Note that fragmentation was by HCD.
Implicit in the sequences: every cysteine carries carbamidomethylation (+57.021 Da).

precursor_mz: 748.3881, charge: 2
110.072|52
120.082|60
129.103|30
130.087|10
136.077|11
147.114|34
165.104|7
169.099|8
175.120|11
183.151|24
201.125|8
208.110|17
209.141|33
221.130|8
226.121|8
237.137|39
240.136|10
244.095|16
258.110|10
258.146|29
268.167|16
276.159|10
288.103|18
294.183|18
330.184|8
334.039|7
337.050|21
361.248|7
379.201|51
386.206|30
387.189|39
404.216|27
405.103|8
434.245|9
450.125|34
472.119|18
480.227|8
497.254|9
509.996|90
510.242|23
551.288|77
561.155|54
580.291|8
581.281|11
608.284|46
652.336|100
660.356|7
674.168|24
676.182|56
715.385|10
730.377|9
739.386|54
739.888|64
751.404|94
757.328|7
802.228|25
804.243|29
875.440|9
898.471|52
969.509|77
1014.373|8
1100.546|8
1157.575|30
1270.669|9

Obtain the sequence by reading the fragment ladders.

The neutral mass of the precursor (m/z 748.3881, 2+) is 1494.762 Da.

Here is the y series, read from the C-terminus and starting from water plus a proton (19.018):
y1 147.114: +128.096 = K
y2 276.159: +129.045 = E
y3 404.216: +128.057 = Q
y4 551.288: +147.072 = F
y5 652.336: +101.048 = T
y6 751.404: +99.068 = V
y7 898.471: +147.067 = F
y8 969.509: +71.038 = A
y9 1100.546: +131.037 = M
y10 1157.575: +57.029 = G
y11 1270.669: +113.094 = L/I
Subtracting the last y ion from MH+: 225.10 = a mass that would fit P + Q

That gives <gap 225.10>LGMAFVTFQEK; these steps do not settle the rest. Leu and Ile weigh the same, so both are written L.

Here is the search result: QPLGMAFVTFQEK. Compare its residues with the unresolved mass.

225.10 = QP (calculated 225.111)
Calculated mass 1494.754 Da; observed 1494.762 Da.

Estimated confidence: 99%
What each peak is: 120.082: imm F, 129.103: y1-H2O, 130.087: y1-NH3, 147.114: y1, 201.125: int. VT, 208.110: b2-H2O, 226.121: b2, 258.110: int. QE, 258.146: y2-H2O, 268.167: int. PLG, 276.159: y2, 379.201: b4-NH3, 386.206: y3-H2O, 387.189: y3-NH3, 404.216: y3, 510.242: b5-NH3, 551.288: y4, 580.291: b6-H2O, 581.281: b6-NH3, 652.336: y5, 739.386: precursor-H2O++, 739.888: precursor-NH3++, 751.404: y6, 898.471: y7, 969.509: y8, 1100.546: y9, 1157.575: y10, 1270.669: y11